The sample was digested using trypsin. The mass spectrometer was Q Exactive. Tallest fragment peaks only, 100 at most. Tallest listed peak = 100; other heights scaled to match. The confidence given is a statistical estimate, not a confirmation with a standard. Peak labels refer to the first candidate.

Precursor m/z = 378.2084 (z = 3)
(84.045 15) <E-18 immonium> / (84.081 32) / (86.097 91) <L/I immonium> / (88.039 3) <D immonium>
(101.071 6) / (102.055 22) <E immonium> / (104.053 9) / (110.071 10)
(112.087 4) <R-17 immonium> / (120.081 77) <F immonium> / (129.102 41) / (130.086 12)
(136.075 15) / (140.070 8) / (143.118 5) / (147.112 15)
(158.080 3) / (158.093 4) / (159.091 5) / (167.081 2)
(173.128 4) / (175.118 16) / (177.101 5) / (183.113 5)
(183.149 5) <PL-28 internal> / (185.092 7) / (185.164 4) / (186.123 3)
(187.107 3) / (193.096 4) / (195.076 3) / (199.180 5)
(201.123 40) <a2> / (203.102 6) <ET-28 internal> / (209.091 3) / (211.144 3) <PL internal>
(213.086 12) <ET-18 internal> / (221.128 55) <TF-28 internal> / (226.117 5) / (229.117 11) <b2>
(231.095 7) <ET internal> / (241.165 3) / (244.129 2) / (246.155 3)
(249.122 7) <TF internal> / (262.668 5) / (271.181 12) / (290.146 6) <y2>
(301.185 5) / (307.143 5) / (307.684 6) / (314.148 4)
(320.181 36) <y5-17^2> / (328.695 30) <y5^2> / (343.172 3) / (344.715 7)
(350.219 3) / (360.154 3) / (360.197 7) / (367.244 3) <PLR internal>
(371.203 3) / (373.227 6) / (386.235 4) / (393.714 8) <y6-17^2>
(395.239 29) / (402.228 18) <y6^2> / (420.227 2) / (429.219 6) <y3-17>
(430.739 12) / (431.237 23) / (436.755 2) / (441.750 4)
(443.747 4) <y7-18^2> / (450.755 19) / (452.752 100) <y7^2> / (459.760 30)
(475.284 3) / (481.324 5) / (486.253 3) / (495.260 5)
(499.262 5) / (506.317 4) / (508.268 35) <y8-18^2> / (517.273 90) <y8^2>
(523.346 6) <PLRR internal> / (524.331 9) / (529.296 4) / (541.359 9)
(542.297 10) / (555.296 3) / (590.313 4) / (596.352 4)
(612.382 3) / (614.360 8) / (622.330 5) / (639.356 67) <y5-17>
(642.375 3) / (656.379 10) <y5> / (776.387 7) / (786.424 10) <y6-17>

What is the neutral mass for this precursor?
The calculation (m/z − 1.00728) × 3 returns 1131.603 Da.

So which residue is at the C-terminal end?
It is aspartate (D).

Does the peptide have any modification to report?
No modifications to list.

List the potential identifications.
  VETFPLRRD, 98%

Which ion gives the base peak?
m/z 452.752 is identified as y7^2, representing the last 7 residues (TFPLRRD), charge 2+.

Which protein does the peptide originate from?
Proteasome subunit beta (MEDL_14740, A0A8S3QZD1), residues 225 to 233; number of other genes with the same peptide: 1.